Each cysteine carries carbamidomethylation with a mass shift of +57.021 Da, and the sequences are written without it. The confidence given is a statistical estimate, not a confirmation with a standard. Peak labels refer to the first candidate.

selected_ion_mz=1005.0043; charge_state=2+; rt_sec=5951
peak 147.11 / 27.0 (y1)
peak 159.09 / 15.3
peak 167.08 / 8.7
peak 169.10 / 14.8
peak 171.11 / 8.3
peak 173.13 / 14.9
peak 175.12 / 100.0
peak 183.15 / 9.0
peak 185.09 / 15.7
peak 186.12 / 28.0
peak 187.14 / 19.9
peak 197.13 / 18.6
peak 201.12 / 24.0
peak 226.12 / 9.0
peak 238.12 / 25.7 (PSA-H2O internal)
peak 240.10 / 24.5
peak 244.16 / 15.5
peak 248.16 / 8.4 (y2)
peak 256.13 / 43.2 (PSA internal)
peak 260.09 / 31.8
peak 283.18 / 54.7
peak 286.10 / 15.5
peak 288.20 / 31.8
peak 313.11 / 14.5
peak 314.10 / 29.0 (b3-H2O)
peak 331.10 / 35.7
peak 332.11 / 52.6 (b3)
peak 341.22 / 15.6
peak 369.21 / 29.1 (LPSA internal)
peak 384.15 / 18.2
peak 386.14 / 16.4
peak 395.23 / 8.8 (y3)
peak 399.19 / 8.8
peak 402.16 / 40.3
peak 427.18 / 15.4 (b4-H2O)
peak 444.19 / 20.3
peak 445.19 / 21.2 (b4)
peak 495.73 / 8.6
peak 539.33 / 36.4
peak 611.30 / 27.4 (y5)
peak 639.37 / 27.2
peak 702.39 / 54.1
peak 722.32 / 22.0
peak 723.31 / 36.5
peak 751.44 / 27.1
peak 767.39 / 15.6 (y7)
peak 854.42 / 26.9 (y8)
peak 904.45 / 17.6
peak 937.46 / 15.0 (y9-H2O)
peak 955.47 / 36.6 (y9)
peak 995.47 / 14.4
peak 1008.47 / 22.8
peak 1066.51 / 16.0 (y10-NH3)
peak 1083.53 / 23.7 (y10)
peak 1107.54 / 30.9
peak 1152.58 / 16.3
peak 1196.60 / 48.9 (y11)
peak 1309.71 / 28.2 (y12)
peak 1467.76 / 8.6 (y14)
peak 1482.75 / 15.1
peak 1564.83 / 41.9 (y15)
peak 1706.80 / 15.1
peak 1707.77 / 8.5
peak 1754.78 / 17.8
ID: ESDLPSAILQTSGVSEFTK (very high, 99%)
Molecular formula: C87H141N21O33; Precursor error: -3.0 ppm; Matched intensity: 35%; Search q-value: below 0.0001; Neutral mass: 2007.994 Da; Order not shown by the fragments: E1-D3, S6-A7, G13-V14, S15-E16

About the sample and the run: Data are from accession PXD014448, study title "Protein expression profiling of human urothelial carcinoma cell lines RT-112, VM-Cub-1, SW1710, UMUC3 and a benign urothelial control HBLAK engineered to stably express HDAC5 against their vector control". The sample derives from Homo sapiens. Sample details: strain: VM-CUB-1; material: cultured cells; genotype: HDAC5 overexpression (lentiviral); health: urothelial carcinoma; medium: DMEM GlutaMAX with 10% fetal calf serum. The protease used was trypsin. Instrument: Q Exactive (fragmentation by HCD).